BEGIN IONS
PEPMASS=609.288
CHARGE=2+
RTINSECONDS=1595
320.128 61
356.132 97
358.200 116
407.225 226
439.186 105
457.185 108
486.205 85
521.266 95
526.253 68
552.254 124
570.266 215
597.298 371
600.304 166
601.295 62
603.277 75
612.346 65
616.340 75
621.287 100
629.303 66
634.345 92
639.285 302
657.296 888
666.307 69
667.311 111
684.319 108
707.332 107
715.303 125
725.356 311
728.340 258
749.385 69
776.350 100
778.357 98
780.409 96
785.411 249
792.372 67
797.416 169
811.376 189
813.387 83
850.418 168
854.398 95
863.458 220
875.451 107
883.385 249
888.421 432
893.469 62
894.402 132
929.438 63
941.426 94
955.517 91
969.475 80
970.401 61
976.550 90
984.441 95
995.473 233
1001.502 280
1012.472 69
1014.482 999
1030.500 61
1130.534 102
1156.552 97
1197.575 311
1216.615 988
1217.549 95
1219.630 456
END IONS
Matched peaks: y_4 at 597.298, y_5 +Q at 725.356, y_6 +Y at 888.421, y_7 +L at 1001.502, y_8 +E at 1130.534, b_5 at 621.287, b_6 +K at 749.385, b_7 +T at 850.418, y_5-H2O at 707.332, b_5-H2O at 603.277, b_8-H2O at 995.473, int. QKT at 358.200, int. YQKT at 521.266
Potential peptides:
- SELYQKTYW (near certain, 99%)
Explained intensity: 21%; Bond coverage: 7 of 8; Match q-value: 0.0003; Protein: Putative phospholipase B-like 2 (PLBD2, Q8NHP8); Protein's organism: Homo sapiens; Measured neutral mass: 1216.561 Da; Order taken from the database: Y8-W9

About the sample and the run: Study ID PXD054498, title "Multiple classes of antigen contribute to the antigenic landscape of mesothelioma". The sample is from Homo sapiens. Sample conditions: material: pleural effusion cells; clinical group: epithelioid malignant pleural mesothelioma; extract: HLA class I peptides (W6/32 immunoprecipitation). Digestion: none; peptides measured without protease treatment. The experiment used Bruker Daltonics timsTOF series as its mass spectrometer.